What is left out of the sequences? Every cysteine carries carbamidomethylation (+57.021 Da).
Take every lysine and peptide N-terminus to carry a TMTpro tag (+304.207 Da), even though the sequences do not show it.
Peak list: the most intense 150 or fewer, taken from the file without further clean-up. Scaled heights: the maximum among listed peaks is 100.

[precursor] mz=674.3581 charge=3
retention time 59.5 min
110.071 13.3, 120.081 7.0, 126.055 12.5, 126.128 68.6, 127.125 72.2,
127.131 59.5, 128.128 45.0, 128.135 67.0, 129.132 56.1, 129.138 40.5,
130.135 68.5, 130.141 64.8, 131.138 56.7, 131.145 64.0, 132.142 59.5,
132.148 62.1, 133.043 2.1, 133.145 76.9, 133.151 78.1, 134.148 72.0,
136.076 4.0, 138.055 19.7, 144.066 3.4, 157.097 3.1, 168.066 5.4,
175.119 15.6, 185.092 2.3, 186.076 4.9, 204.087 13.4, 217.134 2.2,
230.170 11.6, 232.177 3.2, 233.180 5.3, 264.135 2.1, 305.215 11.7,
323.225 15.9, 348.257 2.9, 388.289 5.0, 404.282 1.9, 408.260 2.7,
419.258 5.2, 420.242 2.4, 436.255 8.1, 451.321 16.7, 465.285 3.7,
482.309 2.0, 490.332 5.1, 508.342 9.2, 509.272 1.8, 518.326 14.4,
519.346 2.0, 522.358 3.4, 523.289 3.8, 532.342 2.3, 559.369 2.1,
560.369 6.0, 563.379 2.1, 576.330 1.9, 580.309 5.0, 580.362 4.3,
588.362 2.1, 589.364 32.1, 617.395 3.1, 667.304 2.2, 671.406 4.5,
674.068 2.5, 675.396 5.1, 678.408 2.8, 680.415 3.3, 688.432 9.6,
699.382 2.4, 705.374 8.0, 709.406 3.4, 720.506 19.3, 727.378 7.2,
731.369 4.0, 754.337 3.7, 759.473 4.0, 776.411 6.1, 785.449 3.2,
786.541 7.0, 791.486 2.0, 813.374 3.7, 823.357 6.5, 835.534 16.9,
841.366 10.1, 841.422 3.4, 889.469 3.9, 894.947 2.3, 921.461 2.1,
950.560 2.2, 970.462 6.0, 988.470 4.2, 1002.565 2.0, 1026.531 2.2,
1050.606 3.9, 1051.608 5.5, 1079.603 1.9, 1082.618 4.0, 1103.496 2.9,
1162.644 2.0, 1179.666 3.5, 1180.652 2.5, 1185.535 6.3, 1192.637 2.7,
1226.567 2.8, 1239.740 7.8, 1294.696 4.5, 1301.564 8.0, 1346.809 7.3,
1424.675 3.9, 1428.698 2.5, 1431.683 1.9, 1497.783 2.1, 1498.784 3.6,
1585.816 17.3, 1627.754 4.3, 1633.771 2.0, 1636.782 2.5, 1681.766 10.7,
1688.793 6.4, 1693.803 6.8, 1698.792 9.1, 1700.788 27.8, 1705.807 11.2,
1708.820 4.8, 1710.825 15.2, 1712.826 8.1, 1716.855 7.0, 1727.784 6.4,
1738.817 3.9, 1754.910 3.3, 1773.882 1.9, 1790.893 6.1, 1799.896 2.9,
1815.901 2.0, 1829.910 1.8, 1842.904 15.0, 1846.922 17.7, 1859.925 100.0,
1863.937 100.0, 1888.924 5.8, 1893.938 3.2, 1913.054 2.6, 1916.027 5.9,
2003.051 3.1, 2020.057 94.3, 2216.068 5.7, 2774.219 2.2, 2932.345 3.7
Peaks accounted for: reporter at 133.151, reporter at 133.145, reporter at 127.125, reporter at 134.148, reporter at 126.128, reporter at 130.135, reporter at 128.135, reporter at 130.141, reporter at 131.145, reporter at 132.148, reporter at 127.131, reporter at 132.142, reporter at 131.138, reporter at 129.132, reporter at 128.128, reporter at 129.138, y3 at 720.506, y11 at 1585.816, y4 at 835.534, y1 at 175.119, intact tag at 305.215, b1 at 436.255, b9 at 1301.564, b4 at 727.378, Imm-F at 120.081, b6 at 970.462, y6 at 1051.608, b3 at 580.309, y8 at 1294.696, b2 at 523.289, y10 at 1498.784, b5 at 841.422, a1 at 408.260, y7 at 1180.652, a4 at 699.382, y5 at 950.560, y7-H2O at 1162.644, b11-NH3 at 1829.910
Matches:
  MSGFNETDDLKR (prob. 0.99)
PTMs: only the fixed ones
Error: -1.0 ppm
Intensity explained: 56%
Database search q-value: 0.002
Protein match: Plastin-3 (Pls3, Q63598)
Residues: 325-336
Organism: Rattus norvegicus

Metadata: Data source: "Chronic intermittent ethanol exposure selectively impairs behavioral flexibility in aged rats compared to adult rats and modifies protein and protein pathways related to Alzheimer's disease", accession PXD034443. This one is from Rattus norvegicus. Sample conditions: material: hippocampus; time: young adult (8 weeks old at start); tmt mix: ethanol gavage and water gavage rats; fraction: 1. The proteins were cleaved with trypsin. For these measurements the instrument was Q Exactive HF.